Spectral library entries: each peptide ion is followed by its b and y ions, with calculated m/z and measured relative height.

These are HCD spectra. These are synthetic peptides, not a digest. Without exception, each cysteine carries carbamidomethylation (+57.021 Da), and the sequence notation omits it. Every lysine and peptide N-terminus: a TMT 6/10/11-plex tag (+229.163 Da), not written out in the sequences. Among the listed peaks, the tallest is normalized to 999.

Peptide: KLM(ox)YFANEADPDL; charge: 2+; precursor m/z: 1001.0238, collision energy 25
344.182 230 y_3+
459.209 60 y_4+
587.428 10 b_1+
614.862 20 b_6++
671.883 30 b_7++
700.512 10 b_2+
736.405 110 b_8++
771.923 100 b_9++
829.437 999 b_10++
877.963 40 b_11++
935.477 170 b_12++
1157.679 20 b_5+
1228.716 20 b_6+
1471.802 10 b_8+
1542.839 20 b_9+
1657.866 40 b_10+

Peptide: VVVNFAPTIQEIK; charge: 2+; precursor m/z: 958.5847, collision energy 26
329.239 360 b_1+
376.276 420 y_1+
428.307 400 b_2+
489.360 190 y_2+
527.375 420 b_3+
618.402 110 y_3+
641.418 290 b_4+
746.461 130 y_4+
788.487 500 b_5+
859.524 999 b_6+
1057.646 969 y_7+
1128.683 450 y_8+
1170.708 140 b_9+
1275.751 160 y_9+
1298.767 40 b_10+
1389.794 360 y_10+
1427.810 170 b_11+
1488.862 320 y_11+
1540.894 200 b_12+
1587.931 280 y_12+

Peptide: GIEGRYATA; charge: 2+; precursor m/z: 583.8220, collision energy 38
191.103 659 y_2+
262.140 50 y_3+
287.192 290 b_1+
371.724 999 b_5++
400.276 390 b_2+
425.203 20 y_4+
453.256 150 b_6++
488.774 230 b_7++
529.318 729 b_3+
539.298 340 b_8++
581.304 30 y_5+
586.340 170 b_4+
638.326 579 y_6+
742.441 20 b_5+
767.368 140 y_7+
880.452 70 y_8+
976.541 10 b_7+

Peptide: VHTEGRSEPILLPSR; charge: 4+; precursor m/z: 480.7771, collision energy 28
175.119 97 y_1+
180.106 145 y_3++
233.652 48 b_2++
236.648 48 y_4++
262.151 32 y_2+
284.176 16 b_3++
329.239 64 b_1+
348.698 16 b_4++
359.204 999 y_3+
375.867 161 b_8+++
408.217 451 b_9+++
445.912 145 b_10+++
455.259 32 b_6++
472.288 419 y_4+
483.607 97 b_11+++
563.296 210 b_8++
585.372 306 y_5+
611.823 193 b_9++
668.365 709 b_10++
677.378 48 y_12++
724.907 548 b_11++
727.902 48 y_13++
781.449 32 b_12++
795.509 16 y_7+

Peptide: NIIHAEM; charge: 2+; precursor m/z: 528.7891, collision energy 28
150.058 40 y_1+
279.101 30 y_2+
344.213 50 b_1+
350.138 40 y_3+
354.224 999 b_4++
389.742 569 b_5++
454.264 849 b_6++
457.297 170 b_2+
487.197 100 y_4+
570.381 569 b_3+
707.440 200 b_4+
778.477 60 b_5+

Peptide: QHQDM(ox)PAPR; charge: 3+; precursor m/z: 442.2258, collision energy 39
175.119 240 y_1+
220.634 110 y_4++
248.147 170 b_2++
272.172 280 y_2+
312.177 260 b_3++
343.209 120 y_3+
358.229 609 b_1+
369.690 759 b_4++
440.262 999 y_4+
443.208 90 b_5++
495.288 609 b_2+
587.297 90 y_5+
702.324 40 y_6+
738.373 80 b_4+

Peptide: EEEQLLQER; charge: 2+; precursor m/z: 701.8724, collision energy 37
175.119 772 y_1+
304.162 91 y_2+
359.213 295 b_1+
432.220 91 y_3+
488.255 272 b_2+
545.304 114 y_4+
617.298 386 b_3+
658.388 114 y_5+
745.357 999 b_4+
786.447 250 y_6+
858.441 795 b_5+
915.489 227 y_7+
971.525 340 b_6+
1044.532 295 y_8+
1099.583 114 b_7+
1228.626 204 b_8+

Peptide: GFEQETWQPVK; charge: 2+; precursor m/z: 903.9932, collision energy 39
287.192 220 b_1+
376.276 729 y_1+
434.260 190 b_2+
475.344 80 y_2+
563.303 350 b_3+
572.397 999 y_3+
691.361 230 b_4+
700.456 70 y_4+
820.404 300 b_5+
886.535 50 y_5+
921.452 260 b_6+
987.582 40 y_6+
1107.531 90 b_7+
1116.625 10 y_7+
1235.589 130 b_8+

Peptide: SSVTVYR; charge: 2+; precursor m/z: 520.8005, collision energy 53
175.119 999 y_1+
317.202 250 b_1+
338.182 140 y_2+
404.234 889 b_2+
437.251 70 y_3+
503.303 709 b_3+
538.298 60 y_4+
604.350 440 b_4+
637.367 20 y_5+
724.399 30 y_6+

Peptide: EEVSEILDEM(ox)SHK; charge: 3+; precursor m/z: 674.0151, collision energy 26
376.276 20 y_1+
438.726 10 y_5++
513.335 10 y_2+
600.367 10 y_3+
674.356 999 b_4+
803.398 20 b_5+
916.482 10 b_6+
1144.594 10 b_8+

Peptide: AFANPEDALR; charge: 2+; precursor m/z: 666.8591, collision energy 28
175.119 390 y_1+
288.203 20 y_2+
301.207 300 b_1+
359.240 999 y_3+
448.276 150 b_2+
474.267 230 y_4+
519.313 150 b_3+
633.356 490 b_4+
700.362 180 y_6+
814.405 90 y_7+
859.451 150 b_6+
885.442 100 y_8+
974.478 500 b_7+
1032.511 180 y_9+
1045.515 140 b_8+
1158.599 110 b_9+

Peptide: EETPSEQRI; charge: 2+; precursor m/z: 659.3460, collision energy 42
132.102 60 y_1+
288.203 90 y_2+
359.213 579 b_1+
365.198 10 y_6++
416.262 699 y_3+
488.255 739 b_2+
589.303 999 b_3+
593.799 150 b_8++
632.336 40 y_5+
686.356 30 b_4+
729.389 260 y_6+
773.388 320 b_5+
830.437 180 y_7+
902.430 350 b_6+
959.479 130 y_8+
1030.489 130 b_7+

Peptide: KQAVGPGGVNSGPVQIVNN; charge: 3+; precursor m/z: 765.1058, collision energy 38
133.061 80 y_1+
247.104 150 y_2+
346.172 30 y_3+
358.247 10 b_2++
393.766 40 b_3++
443.300 90 b_4++
471.810 90 b_5++
548.848 90 b_7++
577.358 440 b_8++
587.428 60 b_1+
626.893 440 b_9++
683.914 370 b_10++
715.487 40 b_2+
727.430 260 b_11++
755.941 999 b_12++
786.524 80 b_3+
804.467 70 b_13++
854.001 160 b_14++
885.592 130 b_4+
918.031 90 b_15++
942.614 80 b_5+
1096.688 20 b_7+
1153.709 40 b_8+
1252.778 30 b_9+
1366.821 20 b_10+